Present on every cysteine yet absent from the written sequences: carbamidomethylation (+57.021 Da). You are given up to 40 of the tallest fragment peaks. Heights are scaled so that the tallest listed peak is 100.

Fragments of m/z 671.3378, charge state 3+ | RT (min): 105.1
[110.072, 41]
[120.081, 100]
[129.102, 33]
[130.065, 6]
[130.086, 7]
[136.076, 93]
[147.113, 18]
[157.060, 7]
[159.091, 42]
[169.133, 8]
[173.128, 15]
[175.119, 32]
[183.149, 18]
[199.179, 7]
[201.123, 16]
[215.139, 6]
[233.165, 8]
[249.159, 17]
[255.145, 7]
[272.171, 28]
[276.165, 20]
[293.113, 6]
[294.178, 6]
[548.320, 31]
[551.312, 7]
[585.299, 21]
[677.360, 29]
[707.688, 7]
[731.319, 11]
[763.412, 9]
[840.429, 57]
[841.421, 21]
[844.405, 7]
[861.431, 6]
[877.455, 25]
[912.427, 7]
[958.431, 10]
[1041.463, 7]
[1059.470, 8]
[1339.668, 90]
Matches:
1. IFMHSDLNTLYEYIPR: 0.99
Modified residues: none
Chemical formula: C93H138N22O26S
Matched intensity: 52%
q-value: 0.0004
Protein: Alpha-tocopherol transfer protein-like (LOC551761, A0A7M7RA90)
Position in protein: 223-238
Precursor neutral mass: 2010.992 Da
Residues whose order the peaks leave open: I1-D6, T9-L10, Y13-I14
Peak annotations:
120.081 imm. F
136.076 imm. Y
840.429 y6
110.072 imm. H
175.119 y1
548.320 y4
677.360 y5
272.171 y2
731.319 b6
958.431 b8
233.165 a2
844.405 b7
255.145 y2-NH3
293.113 internal YE
215.139 internal TL

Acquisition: The sample originates from Apis mellifera. Nurse bee antennae homogenized in liquid nitrogen, urea/thiourea/CHAPS lysis, trypsin digestion, high pH reversed-phase fractionation into 7 fractions; nano-LC-MS/MS on Q Exactive HF with EASY-nLC 1200; label-free quantification in PEAKS. Proteins were digested with trypsin.